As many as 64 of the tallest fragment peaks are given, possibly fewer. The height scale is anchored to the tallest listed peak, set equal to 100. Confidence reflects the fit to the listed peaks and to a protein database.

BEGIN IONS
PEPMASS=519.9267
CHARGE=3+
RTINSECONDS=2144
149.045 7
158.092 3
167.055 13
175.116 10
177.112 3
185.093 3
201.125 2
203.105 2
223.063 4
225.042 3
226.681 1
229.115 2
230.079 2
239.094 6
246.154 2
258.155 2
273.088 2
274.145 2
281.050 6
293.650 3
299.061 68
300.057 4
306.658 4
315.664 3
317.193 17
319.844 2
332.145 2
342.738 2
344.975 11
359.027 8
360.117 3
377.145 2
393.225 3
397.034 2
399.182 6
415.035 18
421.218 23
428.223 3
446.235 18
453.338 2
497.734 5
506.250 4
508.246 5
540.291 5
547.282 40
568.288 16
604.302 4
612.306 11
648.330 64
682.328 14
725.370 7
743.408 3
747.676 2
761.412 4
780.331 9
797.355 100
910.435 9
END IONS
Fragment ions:
158.092: y1-NH3
175.116: y1
201.125: internal DL-CO
229.115: internal DL
230.079: internal ND
246.154: y2
258.155: b2
274.145: y5++
315.664: y6-H2O++
317.193: y3
332.145: internal TTE
377.145: internal FND
393.225: a3
399.182: b6++
421.218: b3
428.223: y4-H2O
446.235: y4
497.734: b8-NH3++
506.250: b8++
540.291: a4
547.282: y5
568.288: b4
648.330: y6
682.328: b5
743.408: y7-H2O
761.412: y7
780.331: b6-NH3
797.355: b6
910.435: b7
Ranking:
* RTYFNDLTTEAAR [0.99]
Calculated monoisotopic mass: 1556.7583 Da
Precursor error: -0.0 ppm
Intensity explained: 65%
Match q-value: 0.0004

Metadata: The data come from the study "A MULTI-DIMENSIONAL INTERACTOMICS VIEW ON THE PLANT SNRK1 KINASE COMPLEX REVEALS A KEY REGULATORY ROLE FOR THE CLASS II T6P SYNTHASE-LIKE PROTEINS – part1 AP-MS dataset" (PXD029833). Sampled organism(s): Arabidopsis thaliana. Enzyme used for proteolysis: trypsin.